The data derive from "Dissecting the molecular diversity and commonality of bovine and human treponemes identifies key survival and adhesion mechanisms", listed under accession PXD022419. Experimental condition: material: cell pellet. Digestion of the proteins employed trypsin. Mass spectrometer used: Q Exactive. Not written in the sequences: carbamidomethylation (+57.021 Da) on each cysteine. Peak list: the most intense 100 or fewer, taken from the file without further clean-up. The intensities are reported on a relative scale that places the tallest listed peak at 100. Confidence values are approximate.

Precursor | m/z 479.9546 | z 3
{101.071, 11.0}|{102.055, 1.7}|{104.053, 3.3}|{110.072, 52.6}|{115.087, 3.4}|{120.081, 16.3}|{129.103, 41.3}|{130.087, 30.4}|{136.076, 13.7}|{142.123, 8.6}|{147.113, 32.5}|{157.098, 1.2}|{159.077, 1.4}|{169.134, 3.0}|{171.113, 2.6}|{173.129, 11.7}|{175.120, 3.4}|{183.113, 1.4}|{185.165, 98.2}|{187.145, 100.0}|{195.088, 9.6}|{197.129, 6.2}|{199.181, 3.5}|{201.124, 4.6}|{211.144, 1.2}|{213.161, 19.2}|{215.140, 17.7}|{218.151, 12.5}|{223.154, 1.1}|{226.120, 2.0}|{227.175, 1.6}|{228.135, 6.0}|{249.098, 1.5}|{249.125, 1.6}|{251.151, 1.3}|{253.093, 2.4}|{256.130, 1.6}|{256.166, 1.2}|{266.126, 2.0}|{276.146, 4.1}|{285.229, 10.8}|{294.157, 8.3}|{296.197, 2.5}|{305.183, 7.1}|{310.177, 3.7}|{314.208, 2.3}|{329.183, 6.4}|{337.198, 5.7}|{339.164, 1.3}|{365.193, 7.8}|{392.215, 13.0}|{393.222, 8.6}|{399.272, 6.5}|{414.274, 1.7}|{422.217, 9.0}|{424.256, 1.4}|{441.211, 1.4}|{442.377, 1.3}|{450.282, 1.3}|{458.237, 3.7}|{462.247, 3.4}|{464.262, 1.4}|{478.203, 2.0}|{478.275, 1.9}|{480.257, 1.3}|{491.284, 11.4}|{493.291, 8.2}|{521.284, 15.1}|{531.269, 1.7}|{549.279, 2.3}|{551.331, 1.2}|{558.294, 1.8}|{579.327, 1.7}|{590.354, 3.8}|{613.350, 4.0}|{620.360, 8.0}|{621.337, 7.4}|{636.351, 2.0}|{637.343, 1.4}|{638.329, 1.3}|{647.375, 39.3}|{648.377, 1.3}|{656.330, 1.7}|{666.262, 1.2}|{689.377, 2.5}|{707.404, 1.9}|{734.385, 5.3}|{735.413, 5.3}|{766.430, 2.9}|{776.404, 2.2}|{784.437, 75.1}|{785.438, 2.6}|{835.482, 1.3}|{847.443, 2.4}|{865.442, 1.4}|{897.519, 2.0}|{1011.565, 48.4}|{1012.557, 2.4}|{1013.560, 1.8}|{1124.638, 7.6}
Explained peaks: 147.113 y1 +K, 218.151 y2 +A, 305.183 y3 +S, 392.215 y4 +S, 491.284 y5 +V, 590.354 y6 +V, 647.375 y7 +G, 784.437 y8 +H, 897.519 y9 +I, 1011.565 y11 +GG, 1124.638 y12 +I, 613.350 y13^2+ +T, 213.161 b2 +VI, 314.208 b3 +T, 129.103 y1-H2O, 130.087 y1-NH3, 201.124 y2-NH3, 766.430 y8-H2O, 296.197 b3-H2O, 185.165 a2, 157.098 internal GV, 159.077 internal SA, 171.113 internal IG, 187.145 internal IT-CO, 195.088 internal HG, 197.129 internal IT-H2O, 215.140 internal IT, 223.154 internal IH-CO, 228.135 internal IGG, 251.151 internal IH, 256.166 internal GVV, 294.157 internal HGV, 329.183 internal TIGG, 365.193 internal GGIH, 110.072 imm(H), 648.377 y7 13C, 785.438 y8 13C
First choice: VITIGGIHGVVSSAK
Probability: 0.99
Theoretical neutral mass: 1436.8351 Da
Mass error: +4.8 ppm
Share of listed intensity explained: 74%
Cleavages seen: 12 of 14
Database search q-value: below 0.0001
Protein match: Sec translocon accessory complex subunit YajC (yajC, A0A0B7GY68)
Residues: 56-70
Measured neutral mass: 1436.842 Da